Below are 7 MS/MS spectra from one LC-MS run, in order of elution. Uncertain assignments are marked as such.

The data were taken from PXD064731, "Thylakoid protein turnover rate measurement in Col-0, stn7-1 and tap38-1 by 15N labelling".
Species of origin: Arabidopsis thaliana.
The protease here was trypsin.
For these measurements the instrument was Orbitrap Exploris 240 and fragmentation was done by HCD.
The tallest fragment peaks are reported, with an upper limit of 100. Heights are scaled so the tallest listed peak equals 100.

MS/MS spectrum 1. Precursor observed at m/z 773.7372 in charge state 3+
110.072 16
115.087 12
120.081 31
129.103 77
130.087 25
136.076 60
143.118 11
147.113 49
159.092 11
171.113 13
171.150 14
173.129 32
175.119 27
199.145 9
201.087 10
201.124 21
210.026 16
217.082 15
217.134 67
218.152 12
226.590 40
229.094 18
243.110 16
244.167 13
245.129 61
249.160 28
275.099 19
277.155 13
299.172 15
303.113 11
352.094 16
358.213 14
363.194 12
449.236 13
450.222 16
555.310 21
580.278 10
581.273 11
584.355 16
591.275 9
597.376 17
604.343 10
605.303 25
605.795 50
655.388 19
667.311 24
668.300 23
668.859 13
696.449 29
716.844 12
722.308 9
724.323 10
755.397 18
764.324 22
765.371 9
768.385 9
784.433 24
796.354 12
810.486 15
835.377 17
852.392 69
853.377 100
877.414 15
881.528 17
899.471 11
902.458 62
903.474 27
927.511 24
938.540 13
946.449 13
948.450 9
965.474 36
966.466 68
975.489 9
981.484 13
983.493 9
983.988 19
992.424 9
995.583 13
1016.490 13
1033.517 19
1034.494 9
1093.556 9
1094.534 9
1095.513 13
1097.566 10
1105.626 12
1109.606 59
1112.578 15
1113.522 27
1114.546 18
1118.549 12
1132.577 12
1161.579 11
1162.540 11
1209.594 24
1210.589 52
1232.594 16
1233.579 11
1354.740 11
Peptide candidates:
  KIGQVAVGGAGGNPFLGQSMSSQ(deam)K, 65%
  KIGQVAVGGAGGNPFLGQ(deam)SMSSQK, 30%
The site of the modification is ambiguous.
Labelled peaks (top candidate): {"y8": 853.377, "y1-H2O": 129.103, "y9": 966.466, "b13": 1109.606, "y11": 1210.589, "y11++": 605.795, "y1": 147.113, "imm F": 120.081, "b7": 696.449, "y10": 1113.522, "y1-NH3": 130.087, "y6": 668.300, "b13++": 555.310, "int. GGN": 229.094, "b6": 597.376, "y8-H2O": 835.377, "b10": 881.528, "int. GGAG": 243.110, "y4": 450.222, "b9": 810.486, "int. IGQ": 299.172, "int. PFL": 358.213, "b12": 995.583, "b15-NH3++": 668.859, "b11": 938.540, "y10-H2O": 1095.513, "y3": 363.194, "y7": 796.354, "y5": 581.273, "y9-H2O": 948.450}

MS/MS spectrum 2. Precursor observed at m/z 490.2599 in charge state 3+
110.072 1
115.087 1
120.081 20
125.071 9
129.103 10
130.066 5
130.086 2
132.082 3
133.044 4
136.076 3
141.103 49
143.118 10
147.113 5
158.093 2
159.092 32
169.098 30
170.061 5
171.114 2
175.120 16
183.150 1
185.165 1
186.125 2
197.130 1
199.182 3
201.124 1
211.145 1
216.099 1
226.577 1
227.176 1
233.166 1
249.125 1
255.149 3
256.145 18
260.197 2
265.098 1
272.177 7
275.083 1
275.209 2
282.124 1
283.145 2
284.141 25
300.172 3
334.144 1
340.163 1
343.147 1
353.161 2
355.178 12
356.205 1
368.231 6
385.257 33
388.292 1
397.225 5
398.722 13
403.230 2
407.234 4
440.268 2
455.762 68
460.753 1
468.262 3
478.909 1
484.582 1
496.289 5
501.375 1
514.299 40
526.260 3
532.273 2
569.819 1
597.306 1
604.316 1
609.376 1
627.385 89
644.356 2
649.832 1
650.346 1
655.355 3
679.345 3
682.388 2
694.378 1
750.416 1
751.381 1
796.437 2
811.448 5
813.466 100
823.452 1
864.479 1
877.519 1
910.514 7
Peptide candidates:
  GLC(cam)GGFN(deam)NFIIKK, 45%
  GLC(cam)GGFNN(deam)FIIKK, 30%
  other, 25%
The site of the modification is ambiguous.
Labelled peaks (top candidate): {"imm F": 120.081, "a2": 143.118, "y1-H2O": 129.103, "y1": 147.113, "imm C(cam)": 133.044, "b2": 171.114, "y1-NH3": 130.086, "y2": 275.209, "y11++": 649.832, "y3": 388.292, "y4": 501.375, "y7": 877.519, "y10++": 569.819, "p-NH3+++": 484.582}

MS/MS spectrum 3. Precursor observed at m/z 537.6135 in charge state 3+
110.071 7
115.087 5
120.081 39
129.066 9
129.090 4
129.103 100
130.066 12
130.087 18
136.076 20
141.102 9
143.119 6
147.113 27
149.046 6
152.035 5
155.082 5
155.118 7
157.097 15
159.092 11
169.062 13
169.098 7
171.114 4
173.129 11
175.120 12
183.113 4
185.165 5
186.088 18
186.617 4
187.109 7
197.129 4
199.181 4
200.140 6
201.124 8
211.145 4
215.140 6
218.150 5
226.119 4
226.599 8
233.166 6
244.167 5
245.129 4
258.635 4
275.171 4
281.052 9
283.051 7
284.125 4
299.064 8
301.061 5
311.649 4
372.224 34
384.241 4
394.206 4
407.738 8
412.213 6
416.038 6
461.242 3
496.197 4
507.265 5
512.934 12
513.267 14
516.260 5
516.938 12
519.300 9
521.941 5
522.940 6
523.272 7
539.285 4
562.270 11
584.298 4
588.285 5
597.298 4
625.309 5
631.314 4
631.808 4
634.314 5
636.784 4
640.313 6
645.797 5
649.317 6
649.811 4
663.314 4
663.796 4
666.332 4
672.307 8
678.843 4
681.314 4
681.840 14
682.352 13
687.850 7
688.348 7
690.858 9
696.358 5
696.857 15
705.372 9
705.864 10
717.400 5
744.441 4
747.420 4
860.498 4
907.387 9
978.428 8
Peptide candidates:
  TVISDRPLWFPGAK and an aluminium ion in place of three protons (+23.958 Da), position not fixed by the fragments, 90%
Labelled peaks: {"y1-H2O": 129.103, "imm F": 120.081, "y4": 372.224, "y1": 147.113, "y1-NH3": 130.087, "y12-H2O++": 696.857, "a2": 173.129, "imm W": 159.092, "y12++": 705.864, "y5": 519.300, "y6": 705.372, "b2": 201.124, "y6-NH3": 688.348, "y11-H2O++": 640.313, "y11++": 649.317, "y2-H2O": 200.140, "y2": 218.150, "int. PGA": 226.119, "b2-H2O": 183.113, "y10-NH3++": 597.298, "y3": 275.171, "y4++": 186.617}

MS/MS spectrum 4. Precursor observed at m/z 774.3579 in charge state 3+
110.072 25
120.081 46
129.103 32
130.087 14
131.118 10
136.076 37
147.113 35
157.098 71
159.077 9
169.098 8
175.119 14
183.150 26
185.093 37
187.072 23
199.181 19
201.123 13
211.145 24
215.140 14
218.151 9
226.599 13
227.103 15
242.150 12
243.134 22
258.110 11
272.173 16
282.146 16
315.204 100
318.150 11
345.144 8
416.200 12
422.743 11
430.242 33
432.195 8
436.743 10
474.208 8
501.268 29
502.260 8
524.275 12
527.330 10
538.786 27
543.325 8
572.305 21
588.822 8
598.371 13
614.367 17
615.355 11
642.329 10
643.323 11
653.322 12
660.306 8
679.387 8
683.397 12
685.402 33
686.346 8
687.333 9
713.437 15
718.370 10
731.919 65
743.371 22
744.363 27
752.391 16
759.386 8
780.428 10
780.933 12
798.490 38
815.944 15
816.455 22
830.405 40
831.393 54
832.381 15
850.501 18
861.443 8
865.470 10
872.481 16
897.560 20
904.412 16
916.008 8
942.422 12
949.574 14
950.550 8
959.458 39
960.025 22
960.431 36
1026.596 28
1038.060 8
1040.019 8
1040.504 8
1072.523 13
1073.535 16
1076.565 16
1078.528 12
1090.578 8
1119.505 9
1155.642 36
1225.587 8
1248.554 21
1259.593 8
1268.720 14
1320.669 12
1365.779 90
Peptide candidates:
  M(ox)GINPIMMSAGELESGN(deam)AGEPAK, 80%
  M(ox)GINPIMMSAGELESGNAGEPAK at M+1, 10%
The 1 Da shift has two readings: isotope or deamidation.
Labelled peaks (top candidate): {"y3": 315.204, "y9": 831.393, "y10": 960.431, "y1": 147.113, "y1-H2O": 129.103, "y5": 501.268, "y8": 744.363, "y6": 572.305, "b12": 1248.554, "b8": 904.412, "y11": 1073.535, "y1-NH3": 130.087, "y2-NH3": 201.123, "y22-H2O++": 1078.528, "y10-H2O": 942.422, "y9++": 416.200, "int. AGE": 258.110, "b3": 318.150, "b6": 642.329, "y7": 687.333, "y2": 218.151, "b11": 1119.505, "y13": 1259.593, "b4": 432.195, "int. SAGE": 345.144}

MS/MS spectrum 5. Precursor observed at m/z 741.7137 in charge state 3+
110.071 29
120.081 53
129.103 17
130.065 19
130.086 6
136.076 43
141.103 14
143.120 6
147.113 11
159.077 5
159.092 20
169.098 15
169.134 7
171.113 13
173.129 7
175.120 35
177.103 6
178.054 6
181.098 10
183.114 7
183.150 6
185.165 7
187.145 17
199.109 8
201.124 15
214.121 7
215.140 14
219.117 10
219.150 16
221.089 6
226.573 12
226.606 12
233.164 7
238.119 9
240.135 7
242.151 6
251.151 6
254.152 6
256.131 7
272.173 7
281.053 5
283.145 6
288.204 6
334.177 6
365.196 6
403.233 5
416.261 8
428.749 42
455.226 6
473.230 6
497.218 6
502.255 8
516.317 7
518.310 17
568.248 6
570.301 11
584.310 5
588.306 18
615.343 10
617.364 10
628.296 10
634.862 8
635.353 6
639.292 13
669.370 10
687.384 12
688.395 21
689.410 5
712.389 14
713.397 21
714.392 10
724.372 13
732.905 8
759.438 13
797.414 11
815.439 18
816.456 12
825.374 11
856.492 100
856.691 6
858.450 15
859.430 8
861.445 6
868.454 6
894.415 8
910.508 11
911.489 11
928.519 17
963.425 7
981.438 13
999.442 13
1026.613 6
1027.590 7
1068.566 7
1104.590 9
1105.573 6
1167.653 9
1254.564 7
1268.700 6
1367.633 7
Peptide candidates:
  C(cam)VVHAAWSSPTGLPAATIIDR at M+1, 90%
Labelled peaks: {"y8": 856.492, "y8++": 428.749, "y1": 175.120, "imm H": 110.071, "y6": 688.395, "imm W": 159.092, "y7": 759.438, "y5": 617.364, "int. PTG-H2O": 238.119, "int. PAA": 240.135, "y4": 516.317, "int. PTG": 256.131, "y3": 403.233}

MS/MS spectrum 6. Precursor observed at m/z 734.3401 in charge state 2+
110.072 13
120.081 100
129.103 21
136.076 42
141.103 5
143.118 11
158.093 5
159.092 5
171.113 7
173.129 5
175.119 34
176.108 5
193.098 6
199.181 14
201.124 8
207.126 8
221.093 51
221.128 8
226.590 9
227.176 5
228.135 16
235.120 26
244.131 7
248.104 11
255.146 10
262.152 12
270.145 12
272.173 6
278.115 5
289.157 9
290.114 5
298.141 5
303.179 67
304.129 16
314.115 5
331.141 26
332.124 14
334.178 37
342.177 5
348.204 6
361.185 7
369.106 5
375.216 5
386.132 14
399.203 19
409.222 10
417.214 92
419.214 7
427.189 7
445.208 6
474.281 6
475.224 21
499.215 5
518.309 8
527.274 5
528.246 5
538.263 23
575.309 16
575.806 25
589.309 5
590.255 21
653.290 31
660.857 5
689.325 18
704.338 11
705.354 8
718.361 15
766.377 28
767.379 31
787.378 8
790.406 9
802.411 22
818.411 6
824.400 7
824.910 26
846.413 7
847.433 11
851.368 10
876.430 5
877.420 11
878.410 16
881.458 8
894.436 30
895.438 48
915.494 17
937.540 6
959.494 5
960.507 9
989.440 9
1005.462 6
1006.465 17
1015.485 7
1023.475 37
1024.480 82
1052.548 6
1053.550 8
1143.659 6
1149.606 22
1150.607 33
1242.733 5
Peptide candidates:
  FD(-h2o)SLEQLDEFSR, 70%
  FDS(-h2o)LEQLDEFSR, 15%
The site of the modification is ambiguous.
Labelled peaks (top candidate): {"imm F": 120.081, "a4": 417.214, "y8": 1023.475, "y1": 175.119, "y5": 653.290, "y7": 894.436, "y6": 766.377, "y4": 538.263, "y8-NH3": 1006.465, "a3": 304.129, "b3": 332.124, "y2": 262.152, "y7-NH3": 877.420, "y3": 409.222, "y8-H2O": 1005.462, "b4": 445.208, "int. D(-h2o)SL": 298.141, "y7-H2O": 876.430, "y1-NH3": 158.093, "b3-H2O": 314.115}

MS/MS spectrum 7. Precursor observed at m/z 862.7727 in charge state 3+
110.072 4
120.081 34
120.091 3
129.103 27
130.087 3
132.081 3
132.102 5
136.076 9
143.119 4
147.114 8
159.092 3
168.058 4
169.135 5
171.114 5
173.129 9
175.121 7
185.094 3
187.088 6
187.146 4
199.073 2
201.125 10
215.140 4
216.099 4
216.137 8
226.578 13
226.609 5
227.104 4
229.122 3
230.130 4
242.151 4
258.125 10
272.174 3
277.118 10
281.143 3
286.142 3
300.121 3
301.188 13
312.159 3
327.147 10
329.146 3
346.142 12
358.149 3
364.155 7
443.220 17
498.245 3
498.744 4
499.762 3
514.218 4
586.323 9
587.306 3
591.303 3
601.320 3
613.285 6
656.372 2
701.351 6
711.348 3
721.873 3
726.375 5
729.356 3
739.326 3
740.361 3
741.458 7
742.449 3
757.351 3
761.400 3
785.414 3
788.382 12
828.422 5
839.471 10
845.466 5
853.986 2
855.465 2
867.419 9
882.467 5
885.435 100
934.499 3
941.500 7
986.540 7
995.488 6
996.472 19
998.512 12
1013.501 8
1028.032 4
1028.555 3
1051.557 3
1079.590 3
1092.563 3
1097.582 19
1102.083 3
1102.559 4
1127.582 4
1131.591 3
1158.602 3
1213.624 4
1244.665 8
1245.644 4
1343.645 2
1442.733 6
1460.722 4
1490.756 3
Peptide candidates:
  SKPETGEVIGVFESLQPSDTD(-h2o)LGAK, 65%
  SKPETGEVIGVFESLQPSDT(-h2o)DLGAK, 10%
  SKPETGEVIGVFESLQPSD(-h2o)TDLGAK, 10%
  other, 15%
The site of the modification is ambiguous.
Labelled peaks (top candidate): {"y9": 885.435, "imm F": 120.081, "y1-H2O": 129.103, "y10-NH3": 996.472, "b11": 1097.582, "y9++": 443.220, "b10": 998.512, "y8": 788.382, "int. FES-H2O": 346.142, "y2-NH3": 201.125, "int. FE": 277.118, "y6": 586.323, "y9-H2O": 867.419, "b12": 1244.665, "y10": 1013.501, "y1": 147.114, "b2": 216.137, "int. FES": 364.155, "b9": 941.500, "int. PETGEV": 613.285, "y10-H2O": 995.488, "b14-H2O": 1442.733, "y7": 701.351, "b8": 828.422, "int. IG": 171.114, "y10-NH3++": 498.744, "int. PETGE": 514.218, "b14": 1460.722, "y12": 1213.624, "int. PE": 227.104, "int. LQ": 242.151, "int. IG-CO": 143.119, "y1-NH3": 130.087, "b18-H2O++": 934.499, "y10-H2O++": 498.245, "b7-H2O": 711.348, "b10++": 499.762, "int. PSD": 300.121, "int. GEV": 286.142, "int. TD(-h2o)L": 312.159, "b14-H2O++": 721.873, "int. EV": 229.122, "b7": 729.356, "int. PS": 185.094, "b11-H2O": 1079.590, "int. TD(-h2o)": 199.073}